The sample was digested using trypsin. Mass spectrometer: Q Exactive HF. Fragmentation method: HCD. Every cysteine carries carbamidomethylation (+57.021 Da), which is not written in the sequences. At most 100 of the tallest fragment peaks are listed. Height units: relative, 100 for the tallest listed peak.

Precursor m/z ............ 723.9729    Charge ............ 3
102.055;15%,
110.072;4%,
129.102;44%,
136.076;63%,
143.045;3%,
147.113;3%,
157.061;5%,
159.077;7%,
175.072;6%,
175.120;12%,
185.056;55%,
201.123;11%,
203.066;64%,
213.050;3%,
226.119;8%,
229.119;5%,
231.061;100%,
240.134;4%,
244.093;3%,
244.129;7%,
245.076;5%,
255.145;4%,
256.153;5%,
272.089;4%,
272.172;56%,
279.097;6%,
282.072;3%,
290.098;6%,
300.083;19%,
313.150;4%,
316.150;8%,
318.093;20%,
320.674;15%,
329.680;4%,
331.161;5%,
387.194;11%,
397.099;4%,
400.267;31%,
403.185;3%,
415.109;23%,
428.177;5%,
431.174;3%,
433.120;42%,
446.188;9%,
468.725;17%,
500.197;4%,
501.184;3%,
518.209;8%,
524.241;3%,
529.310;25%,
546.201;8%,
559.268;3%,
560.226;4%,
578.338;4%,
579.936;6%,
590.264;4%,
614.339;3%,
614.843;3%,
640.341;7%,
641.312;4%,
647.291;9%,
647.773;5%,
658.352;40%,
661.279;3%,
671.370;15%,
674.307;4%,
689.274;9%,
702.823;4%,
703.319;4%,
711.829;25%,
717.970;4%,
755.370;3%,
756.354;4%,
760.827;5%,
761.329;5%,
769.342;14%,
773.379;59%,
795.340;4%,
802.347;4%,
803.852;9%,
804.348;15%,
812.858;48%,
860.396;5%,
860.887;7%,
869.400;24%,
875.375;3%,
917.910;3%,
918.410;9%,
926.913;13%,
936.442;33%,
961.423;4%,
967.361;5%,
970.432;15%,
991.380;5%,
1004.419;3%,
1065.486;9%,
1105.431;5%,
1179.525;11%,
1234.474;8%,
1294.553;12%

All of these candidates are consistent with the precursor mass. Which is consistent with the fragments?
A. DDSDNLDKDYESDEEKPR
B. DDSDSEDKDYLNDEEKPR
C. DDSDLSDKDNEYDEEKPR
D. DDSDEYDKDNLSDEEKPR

Answer: C (DDSDLSDKDNEYDEEKPR). The b and y ions that match come to 15 for A, 14 for B, 27 for C and 15 for D.

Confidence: confident
Labelled peaks: immonium E at 102.055 | immonium Y at 136.076 | y1 at 175.120 | internal LS at 201.123 | a2 at 203.066 | b2-H2O at 213.050 | internal DL at 229.119 | b2 at 231.061 | internal NE at 244.093 | internal DK at 244.129 | internal DE at 245.076 | y2-NH3 at 255.145 | y4-H2O^2 at 256.153 | y2 at 272.172 | internal YD at 279.097 | a3 at 290.098 | b3-H2O at 300.083 | internal SDK-H2O at 313.150 | internal SDL at 316.150 | b3 at 318.093 | y5-H2O^2 at 320.674 | y5^2 at 329.680 | internal SDK at 331.161 | y6^2 at 387.194 | y3 at 400.267 | internal SDLS at 403.185 | b4-H2O at 415.109 | internal DSDL at 431.174 | b4 at 433.120 | internal SDKD at 446.188 | y7^2 at 468.725 | a5 at 518.209 | y8-H2O^2 at 524.241 | y4 at 529.310 | b5 at 546.201 | y9^2 at 590.264 | y5-H2O at 640.341 | y16^3 at 647.291 | y5 at 658.352 | y11-H2O^2 at 702.823 | y11-NH3^2 at 703.319 | y11^2 at 711.829 | parent-H2O^3 at 717.970 | y6-H2O at 755.370 | y6-NH3 at 756.354 | y12-NH3^2 at 760.827 | y12-NH3^2 13C at 761.329 | y12^2 at 769.342 | y6 at 773.379 | y13-H2O^2 at 803.852 | y13-NH3^2 at 804.348 | y13^2 at 812.858 | y14-H2O^2 at 860.396 | y14-NH3^2 at 860.887 | y14^2 at 869.400 | y15-H2O^2 at 917.910 | y15^2 at 926.913 | y7 at 936.442 | y16-H2O^2 at 961.423 | y16^2 at 970.432 | b9 at 991.380 | y8 at 1065.486 | b10 at 1105.431 | y9 at 1179.525 | b11 at 1234.474 | y10 at 1294.553